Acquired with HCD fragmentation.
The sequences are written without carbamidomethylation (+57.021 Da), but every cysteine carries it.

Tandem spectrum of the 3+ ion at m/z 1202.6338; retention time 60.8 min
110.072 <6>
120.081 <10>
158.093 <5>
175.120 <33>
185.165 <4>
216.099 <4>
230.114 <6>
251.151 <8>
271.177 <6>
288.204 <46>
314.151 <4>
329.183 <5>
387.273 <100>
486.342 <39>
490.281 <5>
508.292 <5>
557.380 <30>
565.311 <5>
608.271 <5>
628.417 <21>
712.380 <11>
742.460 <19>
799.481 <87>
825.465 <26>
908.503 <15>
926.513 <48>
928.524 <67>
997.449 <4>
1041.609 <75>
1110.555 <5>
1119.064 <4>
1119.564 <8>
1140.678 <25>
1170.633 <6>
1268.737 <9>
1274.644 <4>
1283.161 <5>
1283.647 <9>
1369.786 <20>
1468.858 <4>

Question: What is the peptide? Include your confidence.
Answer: {"HLGSLGFLTPFSFENFQSQVTQVIEGNAAVVLR": "99%"}

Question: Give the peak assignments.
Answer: immonium H (110.072) | immonium F (120.081) | y1-NH3 (158.093) | y1 (175.120) | int. QS (216.099) | int. TQ (230.114) | b2 (251.151) | y2-NH3 (271.177) | y2 (288.204) | int. QVT (329.183) | y3 (387.273) | y4 (486.342) | b5-H2O (490.281) | b5 (508.292) | y5 (557.380) | b6 (565.311) | int. PFSFE (608.271) | y6 (628.417) | b7 (712.380) | y7 (742.460) | y8 (799.481) | b8 (825.465) | b9-H2O (908.503) | b9 (926.513) | y9 (928.524) | y10 (1041.609) | b20-NH3++ (1110.555) | b20++ (1119.064) | b20++ iso1 (1119.564) | y11 (1140.678) | b11 (1170.633) | y12 (1268.737) | b23-NH3++ (1274.644) | y23-NH3++ (1283.647) | y13 (1369.786) | y14 (1468.858)

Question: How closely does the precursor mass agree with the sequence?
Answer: Calc. m/z 1202.6299, error +3.3 ppm.

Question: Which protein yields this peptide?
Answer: NAD kinase (NADK, O95544), residues 205 to 237.